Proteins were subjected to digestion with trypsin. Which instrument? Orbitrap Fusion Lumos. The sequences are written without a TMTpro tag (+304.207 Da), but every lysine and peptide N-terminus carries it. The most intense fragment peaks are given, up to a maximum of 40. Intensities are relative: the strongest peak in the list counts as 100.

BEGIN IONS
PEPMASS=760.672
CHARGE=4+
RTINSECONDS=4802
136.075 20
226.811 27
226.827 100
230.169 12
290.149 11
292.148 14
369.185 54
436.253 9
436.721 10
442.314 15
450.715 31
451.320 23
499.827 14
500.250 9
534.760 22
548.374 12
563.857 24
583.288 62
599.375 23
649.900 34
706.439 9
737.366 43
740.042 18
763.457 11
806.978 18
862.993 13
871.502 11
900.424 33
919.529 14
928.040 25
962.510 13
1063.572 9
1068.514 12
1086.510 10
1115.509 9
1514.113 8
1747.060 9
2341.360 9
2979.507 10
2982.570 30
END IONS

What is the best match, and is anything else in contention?
MM(ox)PGYVSVLESNLTAQDKK (0.98)

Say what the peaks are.
  583.288 b2
  737.366 b4
  649.900 y6++
  900.424 b5
  928.040 y11++
  563.857 y4++
  451.320 y1
  599.375 y5++
  136.075 immonium Y
  806.978 y9++
  442.314 y2++
  499.827 y3++
  919.529 y11-NH3++
  862.993 y10-NH3++
  1068.514 b7-H2O
  763.457 y8++
  871.502 y10++
  706.439 y7++
  436.253 b1

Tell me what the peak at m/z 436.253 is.
For m/z 436.253, the assignment is b1: the first residue (M), charge 1+.